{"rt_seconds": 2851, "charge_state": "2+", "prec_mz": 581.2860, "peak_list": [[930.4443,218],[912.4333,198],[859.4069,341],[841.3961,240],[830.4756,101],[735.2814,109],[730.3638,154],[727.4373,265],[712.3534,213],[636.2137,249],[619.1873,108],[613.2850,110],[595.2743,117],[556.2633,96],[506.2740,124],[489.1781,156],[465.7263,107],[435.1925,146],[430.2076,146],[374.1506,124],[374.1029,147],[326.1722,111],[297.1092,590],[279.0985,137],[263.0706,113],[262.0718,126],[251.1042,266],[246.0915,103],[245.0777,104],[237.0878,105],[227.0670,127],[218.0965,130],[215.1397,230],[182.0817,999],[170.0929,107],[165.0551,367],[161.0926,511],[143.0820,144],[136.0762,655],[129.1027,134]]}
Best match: ELTETGVEAAAA
Chance of being right: 90%
Modified residues: none; Formula: C48H80N12O21; Share of listed intensity explained: 30%; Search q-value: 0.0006; From protein: Plasma protease C1 inhibitor (SERPING1, P05155); Protein positions: 448-459; Neutral mass: 1160.557 Da; Stretches of unproven order: E1-V7
Annotated peaks:
143.08,y2-18
161.09,y2
215.14,a2
326.17,b3-18
556.26,b5-18
613.29,b6-18
712.35,b7-18
730.36,b7
841.40,b8-18
859.41,b8
912.43,b9-18
930.44,b9

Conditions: The biological source of the sample is Homo sapiens. Recorded for this sample: method: Orbitrap Fusion Lumos, chymotrypsin digest, EThcD. Enzyme used for proteolysis: chymotrypsin. The method of fragmentation was HCD.